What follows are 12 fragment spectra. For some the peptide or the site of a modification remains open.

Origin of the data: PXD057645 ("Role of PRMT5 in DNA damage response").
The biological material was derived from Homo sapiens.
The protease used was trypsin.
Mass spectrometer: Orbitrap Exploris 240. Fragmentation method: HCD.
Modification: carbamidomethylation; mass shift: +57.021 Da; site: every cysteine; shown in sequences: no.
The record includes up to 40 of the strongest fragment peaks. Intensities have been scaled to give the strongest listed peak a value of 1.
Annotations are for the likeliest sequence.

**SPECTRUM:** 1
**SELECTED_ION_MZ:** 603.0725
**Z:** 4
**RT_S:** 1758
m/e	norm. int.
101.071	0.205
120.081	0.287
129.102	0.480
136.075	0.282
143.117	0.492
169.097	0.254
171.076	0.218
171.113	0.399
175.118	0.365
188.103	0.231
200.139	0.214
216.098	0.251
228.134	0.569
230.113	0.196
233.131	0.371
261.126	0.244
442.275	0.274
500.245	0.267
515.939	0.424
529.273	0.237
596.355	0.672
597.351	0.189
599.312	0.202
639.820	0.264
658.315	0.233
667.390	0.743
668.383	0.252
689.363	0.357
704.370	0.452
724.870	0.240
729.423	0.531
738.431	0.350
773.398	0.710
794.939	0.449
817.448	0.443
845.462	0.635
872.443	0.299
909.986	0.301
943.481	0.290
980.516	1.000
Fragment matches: no assignments
Ranking: no peptide assigned
Precursor neutral mass: 2408.261 Da

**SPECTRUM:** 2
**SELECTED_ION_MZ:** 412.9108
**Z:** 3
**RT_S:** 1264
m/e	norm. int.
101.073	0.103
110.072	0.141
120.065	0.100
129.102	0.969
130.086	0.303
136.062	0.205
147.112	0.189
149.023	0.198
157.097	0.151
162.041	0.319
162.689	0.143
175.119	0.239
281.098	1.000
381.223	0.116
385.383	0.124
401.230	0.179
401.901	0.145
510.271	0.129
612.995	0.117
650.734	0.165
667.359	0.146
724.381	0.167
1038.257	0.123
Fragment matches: no assignments
Ranking: no reliable match
Precursor neutral mass: 1235.711 Da

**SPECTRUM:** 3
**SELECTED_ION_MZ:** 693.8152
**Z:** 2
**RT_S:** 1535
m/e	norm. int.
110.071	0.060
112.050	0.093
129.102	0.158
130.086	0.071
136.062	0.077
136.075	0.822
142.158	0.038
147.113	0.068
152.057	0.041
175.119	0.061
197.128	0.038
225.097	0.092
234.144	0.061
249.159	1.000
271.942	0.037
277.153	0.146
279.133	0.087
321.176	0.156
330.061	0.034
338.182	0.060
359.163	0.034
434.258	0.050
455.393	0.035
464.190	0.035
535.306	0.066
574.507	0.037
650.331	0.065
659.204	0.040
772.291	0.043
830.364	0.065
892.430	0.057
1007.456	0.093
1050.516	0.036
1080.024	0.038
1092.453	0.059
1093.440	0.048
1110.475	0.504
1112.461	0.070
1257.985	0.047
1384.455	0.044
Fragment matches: no assignments
Ranking: unidentified
Precursor neutral mass: 1385.616 Da

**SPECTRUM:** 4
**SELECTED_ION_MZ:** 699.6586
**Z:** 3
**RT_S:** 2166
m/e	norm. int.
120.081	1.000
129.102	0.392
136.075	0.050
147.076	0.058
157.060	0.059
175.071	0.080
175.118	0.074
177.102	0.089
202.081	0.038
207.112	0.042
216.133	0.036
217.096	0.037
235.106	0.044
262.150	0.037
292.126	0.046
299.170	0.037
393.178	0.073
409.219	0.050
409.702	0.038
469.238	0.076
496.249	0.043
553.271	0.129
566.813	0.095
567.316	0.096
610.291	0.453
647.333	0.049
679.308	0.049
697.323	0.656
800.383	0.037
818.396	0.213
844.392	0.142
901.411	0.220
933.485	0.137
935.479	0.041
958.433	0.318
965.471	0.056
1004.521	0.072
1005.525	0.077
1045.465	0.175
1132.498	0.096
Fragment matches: no assignments
Ranking: none found
Precursor neutral mass: 2095.954 Da

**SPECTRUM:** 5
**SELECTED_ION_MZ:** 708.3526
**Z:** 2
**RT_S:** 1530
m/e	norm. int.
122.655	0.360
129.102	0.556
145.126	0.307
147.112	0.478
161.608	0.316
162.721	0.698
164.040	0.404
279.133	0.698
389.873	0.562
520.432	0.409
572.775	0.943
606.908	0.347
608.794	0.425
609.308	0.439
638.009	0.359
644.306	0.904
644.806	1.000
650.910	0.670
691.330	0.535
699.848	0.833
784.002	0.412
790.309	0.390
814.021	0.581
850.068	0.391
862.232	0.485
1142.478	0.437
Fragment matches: no assignments
Ranking: unidentified
Precursor neutral mass: 1414.691 Da

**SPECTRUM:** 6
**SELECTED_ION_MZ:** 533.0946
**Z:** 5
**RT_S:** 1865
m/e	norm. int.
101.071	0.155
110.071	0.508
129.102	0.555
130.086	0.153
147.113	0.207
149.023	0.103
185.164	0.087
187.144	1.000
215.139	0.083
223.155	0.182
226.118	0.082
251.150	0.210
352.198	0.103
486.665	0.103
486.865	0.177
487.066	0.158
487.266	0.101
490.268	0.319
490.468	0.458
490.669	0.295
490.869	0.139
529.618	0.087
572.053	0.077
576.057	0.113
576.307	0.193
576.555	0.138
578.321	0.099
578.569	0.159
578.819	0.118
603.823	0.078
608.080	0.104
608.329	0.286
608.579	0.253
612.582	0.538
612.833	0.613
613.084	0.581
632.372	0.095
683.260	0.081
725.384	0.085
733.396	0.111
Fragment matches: y1 +K = 147.113, y5 = 632.372, y21⁵⁺ = 490.268, b2 +TI = 215.139, b3 +H = 352.198, y1-H2O = 129.102, y1-NH3 = 130.086, a2 = 187.144, imm(Q) = 101.071, imm(H) = 110.071, y21⁵⁺+i = 490.468, y21⁵⁺+2i = 490.669, y21⁵⁺+3i = 490.869
Ranking:
#1 TIHLSSIRPPRLEGENTQDKNKK - weak, 60%
Precursor neutral mass: 2660.437 Da

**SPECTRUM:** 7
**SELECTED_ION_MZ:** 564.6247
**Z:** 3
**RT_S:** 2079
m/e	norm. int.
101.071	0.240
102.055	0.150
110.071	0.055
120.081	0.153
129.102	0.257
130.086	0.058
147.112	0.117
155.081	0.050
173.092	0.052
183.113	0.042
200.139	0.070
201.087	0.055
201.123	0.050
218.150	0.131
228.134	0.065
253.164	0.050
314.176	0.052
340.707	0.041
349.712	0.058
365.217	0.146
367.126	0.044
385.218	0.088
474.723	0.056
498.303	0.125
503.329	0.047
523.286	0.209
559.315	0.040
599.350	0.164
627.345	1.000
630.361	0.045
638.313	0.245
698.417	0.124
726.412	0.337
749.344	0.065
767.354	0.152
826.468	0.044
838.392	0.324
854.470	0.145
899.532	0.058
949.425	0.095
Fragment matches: no assignments
Ranking: none found
Precursor neutral mass: 1690.852 Da

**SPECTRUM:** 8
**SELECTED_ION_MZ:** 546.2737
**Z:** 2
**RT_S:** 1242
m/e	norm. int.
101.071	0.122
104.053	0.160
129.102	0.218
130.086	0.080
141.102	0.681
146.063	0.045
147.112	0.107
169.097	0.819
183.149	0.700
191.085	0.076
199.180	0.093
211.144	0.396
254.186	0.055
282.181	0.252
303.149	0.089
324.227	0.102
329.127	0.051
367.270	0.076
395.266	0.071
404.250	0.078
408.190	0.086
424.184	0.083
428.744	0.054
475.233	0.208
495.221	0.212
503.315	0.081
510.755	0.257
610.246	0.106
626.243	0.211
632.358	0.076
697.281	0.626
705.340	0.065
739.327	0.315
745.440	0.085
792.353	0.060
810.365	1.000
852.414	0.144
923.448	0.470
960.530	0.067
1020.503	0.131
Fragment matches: no assignments
Ranking: no peptide assigned
Precursor neutral mass: 1090.533 Da

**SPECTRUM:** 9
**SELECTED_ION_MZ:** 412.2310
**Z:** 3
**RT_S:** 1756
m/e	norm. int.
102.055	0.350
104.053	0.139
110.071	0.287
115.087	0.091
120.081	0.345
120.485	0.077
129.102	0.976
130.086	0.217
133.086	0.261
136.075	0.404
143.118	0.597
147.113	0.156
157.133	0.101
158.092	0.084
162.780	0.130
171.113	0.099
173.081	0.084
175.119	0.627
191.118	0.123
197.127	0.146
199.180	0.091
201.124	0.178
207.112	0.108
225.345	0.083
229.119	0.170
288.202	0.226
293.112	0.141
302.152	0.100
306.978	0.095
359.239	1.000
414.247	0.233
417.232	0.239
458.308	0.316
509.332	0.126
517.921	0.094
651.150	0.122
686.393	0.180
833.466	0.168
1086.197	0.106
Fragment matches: no assignments
Ranking: not identified
Precursor neutral mass: 1233.671 Da

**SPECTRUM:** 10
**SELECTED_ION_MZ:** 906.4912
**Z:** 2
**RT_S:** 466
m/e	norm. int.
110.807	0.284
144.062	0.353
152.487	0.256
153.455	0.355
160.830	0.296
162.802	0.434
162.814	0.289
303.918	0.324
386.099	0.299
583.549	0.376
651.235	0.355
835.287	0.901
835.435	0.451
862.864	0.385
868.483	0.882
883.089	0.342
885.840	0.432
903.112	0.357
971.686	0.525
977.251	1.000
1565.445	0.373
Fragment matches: no assignments
Ranking: no confident match
Precursor neutral mass: 1810.968 Da

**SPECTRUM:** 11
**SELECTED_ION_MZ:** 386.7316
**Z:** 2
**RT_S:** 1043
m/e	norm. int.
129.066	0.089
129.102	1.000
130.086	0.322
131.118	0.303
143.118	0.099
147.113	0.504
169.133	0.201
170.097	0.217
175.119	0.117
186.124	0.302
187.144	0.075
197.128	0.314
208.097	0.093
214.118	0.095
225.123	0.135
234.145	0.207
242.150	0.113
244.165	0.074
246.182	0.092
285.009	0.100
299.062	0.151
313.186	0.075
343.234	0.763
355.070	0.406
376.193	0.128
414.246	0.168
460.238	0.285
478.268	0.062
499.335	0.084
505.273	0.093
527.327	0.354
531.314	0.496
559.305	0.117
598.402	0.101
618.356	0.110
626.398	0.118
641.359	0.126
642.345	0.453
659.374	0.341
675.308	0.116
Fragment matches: y1 +K = 147.113, y2 +V = 246.182, y3 +P = 343.234, y5 +ST = 531.314, y6 +Q = 659.374, b2 +IQ = 242.150, y1-H2O = 129.102, y1-NH3 = 130.086, y6-H2O = 641.359, y6-NH3 = 642.345, b2-NH3 = 225.123
Ranking:
#1 IQSTPVK - strong, 85%
Elemental formula: C34H61N9O11
Mass error: -0.5 ppm
Cleavages seen: 5 of 6
Organism: Homo sapiens
Precursor neutral mass: 771.449 Da

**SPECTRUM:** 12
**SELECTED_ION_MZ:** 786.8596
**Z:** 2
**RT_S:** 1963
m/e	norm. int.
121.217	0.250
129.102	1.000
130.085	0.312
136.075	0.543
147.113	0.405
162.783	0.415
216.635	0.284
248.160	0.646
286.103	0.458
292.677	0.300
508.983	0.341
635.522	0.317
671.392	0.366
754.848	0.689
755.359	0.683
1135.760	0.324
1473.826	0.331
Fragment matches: no assignments
Ranking: no peptide assigned
Precursor neutral mass: 1571.705 Da